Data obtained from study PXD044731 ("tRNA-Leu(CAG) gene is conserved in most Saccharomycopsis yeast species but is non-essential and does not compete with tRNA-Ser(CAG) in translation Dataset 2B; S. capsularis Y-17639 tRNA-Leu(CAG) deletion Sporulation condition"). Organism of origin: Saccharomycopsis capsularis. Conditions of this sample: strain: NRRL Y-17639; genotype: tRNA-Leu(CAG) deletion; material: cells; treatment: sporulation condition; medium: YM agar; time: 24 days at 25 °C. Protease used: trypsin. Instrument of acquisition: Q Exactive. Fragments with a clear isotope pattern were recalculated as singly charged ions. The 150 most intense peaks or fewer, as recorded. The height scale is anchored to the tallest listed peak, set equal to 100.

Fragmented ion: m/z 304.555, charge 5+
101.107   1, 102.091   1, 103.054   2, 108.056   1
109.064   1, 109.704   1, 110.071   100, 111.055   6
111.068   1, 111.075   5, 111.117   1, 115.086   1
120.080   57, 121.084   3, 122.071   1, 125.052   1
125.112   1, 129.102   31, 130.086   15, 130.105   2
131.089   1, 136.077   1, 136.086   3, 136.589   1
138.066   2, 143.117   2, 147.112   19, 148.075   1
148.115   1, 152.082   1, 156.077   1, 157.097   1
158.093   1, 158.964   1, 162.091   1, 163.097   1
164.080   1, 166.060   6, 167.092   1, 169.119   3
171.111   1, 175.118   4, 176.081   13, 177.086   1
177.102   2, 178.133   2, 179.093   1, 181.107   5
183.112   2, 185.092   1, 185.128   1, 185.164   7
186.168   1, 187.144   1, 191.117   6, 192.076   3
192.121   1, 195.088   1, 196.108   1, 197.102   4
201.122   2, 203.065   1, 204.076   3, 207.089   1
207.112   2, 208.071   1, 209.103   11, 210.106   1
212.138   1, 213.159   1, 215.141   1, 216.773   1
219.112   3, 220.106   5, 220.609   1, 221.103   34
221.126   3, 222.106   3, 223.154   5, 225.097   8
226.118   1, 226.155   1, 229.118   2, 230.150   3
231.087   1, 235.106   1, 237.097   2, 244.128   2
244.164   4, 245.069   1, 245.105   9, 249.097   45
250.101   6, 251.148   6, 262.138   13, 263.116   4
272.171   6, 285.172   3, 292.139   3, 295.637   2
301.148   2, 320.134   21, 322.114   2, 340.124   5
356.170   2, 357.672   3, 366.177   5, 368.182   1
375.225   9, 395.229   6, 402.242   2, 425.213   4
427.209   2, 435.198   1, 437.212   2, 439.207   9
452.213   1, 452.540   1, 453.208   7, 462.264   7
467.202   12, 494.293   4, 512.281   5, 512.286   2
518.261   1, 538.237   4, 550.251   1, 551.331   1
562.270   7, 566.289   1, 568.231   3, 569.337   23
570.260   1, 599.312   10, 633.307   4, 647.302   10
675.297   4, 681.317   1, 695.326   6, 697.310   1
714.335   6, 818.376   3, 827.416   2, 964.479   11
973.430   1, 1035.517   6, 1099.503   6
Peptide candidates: {"QHAFAHIDSHLDK": "firm, 99%"}
Chemical formula: C67H99N21O20
Theoretical neutral mass: 1517.7375 Da
Share of listed intensity explained: 63%
Cleavages seen: 9 of 12
Protein: Translation elongation factor EF-3 (DASC09_002270, A0AAV5QDZ7)
Position in protein: 740-752
Peak labels: 101.107: immonium K | 110.071: immonium H | 111.075: immonium H isotope | 120.080: immonium F | 121.084: immonium F isotope | 125.052: b2-NH3++ | 129.102: y1-H2O | 130.086: y1-NH3 | 130.105: y1-H2O isotope | 131.089: y1-NH3 isotope | 147.112: y1 | 148.115: y1 isotope | 181.107: HA-CO internal | 191.117: AF-CO internal | 192.121: AF-CO internal isotope | 197.102: SH-CO internal | 201.122: ID-CO internal | 203.065: DS internal | 209.103: HA internal | 210.106: HA internal isotope | 219.112: AF internal | 223.154: HI-CO internal | 225.097: SH internal | 229.118: ID internal | 244.128: y2-H2O | 249.097: b2-NH3 | 250.101: b2-NH3 isotope | 251.148: HI internal | 262.138: y2 | 301.148: precursor-NH3^5 | 320.134: b3-NH3 | 322.114: DSH-H2O internal | 340.124: DSH internal | 356.170: HAF internal | 357.672: y6++ | 366.177: HID internal | 375.225: y3 | 427.209: HAFA internal | 437.212: AHID internal | 453.208: HIDS internal | 467.202: b4-NH3 | 512.281: y4 | 518.261: y9++ | 538.237: b5-NH3 | 599.312: y5 | 675.297: b6-NH3 | 697.310: y6-NH3 | 714.335: y6 | 827.416: y7 | 964.479: y8 | 1035.517: y9